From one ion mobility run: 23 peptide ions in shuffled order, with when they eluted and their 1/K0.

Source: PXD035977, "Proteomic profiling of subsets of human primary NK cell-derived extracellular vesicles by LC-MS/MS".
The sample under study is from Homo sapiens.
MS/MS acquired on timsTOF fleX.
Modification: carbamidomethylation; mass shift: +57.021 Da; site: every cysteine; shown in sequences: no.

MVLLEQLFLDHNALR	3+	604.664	49.3	0.887
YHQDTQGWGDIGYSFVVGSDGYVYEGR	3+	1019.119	43.4	1.040
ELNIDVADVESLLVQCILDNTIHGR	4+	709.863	64.8	0.947
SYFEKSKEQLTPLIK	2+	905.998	20.8	1.152
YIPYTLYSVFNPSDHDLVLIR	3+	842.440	54.1	1.065
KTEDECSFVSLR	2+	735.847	17.3	1.009
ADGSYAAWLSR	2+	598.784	28.3	0.923
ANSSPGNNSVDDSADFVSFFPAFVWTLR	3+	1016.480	63.8	1.218
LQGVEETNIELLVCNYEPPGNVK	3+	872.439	44.4	1.080
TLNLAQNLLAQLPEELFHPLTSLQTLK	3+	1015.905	64.1	1.150
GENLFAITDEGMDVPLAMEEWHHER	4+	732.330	47.1	0.964
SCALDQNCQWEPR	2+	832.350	19.2	1.049
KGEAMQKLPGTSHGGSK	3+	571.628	8.5	0.856
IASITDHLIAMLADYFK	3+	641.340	61.5	0.922
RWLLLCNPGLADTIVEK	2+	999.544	40.6	1.211
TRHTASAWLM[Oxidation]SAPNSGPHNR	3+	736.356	9.8	0.959
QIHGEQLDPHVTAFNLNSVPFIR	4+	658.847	40.5	0.975
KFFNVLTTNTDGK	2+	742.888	21.9	1.027
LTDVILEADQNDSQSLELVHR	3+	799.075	34.7	1.056
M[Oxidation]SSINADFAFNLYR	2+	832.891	39.0	1.069
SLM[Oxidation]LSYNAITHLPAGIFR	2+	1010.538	45.3	1.270
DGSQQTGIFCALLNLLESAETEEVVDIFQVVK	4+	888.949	66.0	1.128
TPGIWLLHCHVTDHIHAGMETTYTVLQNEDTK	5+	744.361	36.0	1.003